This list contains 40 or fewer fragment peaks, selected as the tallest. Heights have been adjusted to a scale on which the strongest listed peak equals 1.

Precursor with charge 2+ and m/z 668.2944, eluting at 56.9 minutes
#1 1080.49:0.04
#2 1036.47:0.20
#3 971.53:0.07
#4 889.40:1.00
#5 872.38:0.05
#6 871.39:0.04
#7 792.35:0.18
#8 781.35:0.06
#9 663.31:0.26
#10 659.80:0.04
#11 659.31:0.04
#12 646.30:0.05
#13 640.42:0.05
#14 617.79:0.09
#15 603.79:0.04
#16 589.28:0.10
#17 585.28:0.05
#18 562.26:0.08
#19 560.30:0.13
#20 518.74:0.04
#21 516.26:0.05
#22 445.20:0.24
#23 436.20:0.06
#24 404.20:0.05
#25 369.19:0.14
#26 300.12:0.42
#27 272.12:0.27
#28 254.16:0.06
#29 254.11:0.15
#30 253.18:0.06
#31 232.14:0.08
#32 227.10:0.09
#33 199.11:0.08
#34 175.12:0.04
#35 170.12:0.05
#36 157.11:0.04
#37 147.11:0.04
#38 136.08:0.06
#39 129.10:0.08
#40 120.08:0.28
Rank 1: (+27.99)-DGVFPETSNEGR (highly likely)
PTMs: formylation on the N-terminus
Molecular formula: C55H82N16O23
Monoisotopic mass: 1334.5739 Da
Intensity explained: 70%
Bonds covered: 7 of 11
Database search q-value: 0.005
Precursor neutral mass: 1334.574 Da
Order not fixed by the main ion series: D1-V3, S8-E10
Interpreted peaks:
ion	m/z
immonium F	120.08
y_1-H2O	157.11
y_1	175.12
internal PE-CO	199.11
internal PE	227.10
y_2	232.14
a_3	272.12
b_3	300.12
y_8-H2O 2+	436.20
y_8 2+	445.20
y_9 2+	518.74
y_5	562.26
y_6	663.31
y_7	792.35
y_8-H2O	871.39
y_8-NH3	872.38
y_8	889.40
y_9	1036.47

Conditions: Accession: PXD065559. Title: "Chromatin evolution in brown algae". Experimental condition: organism: Undaria pinnatifida; medium: Provasoli enriched seawater; extract: acid-extracted histones, in-gel trypsin digest; method: Orbitrap Astral, data-dependent acquisition. The enzyme used for digestion was trypsin. Fragmented by HCD.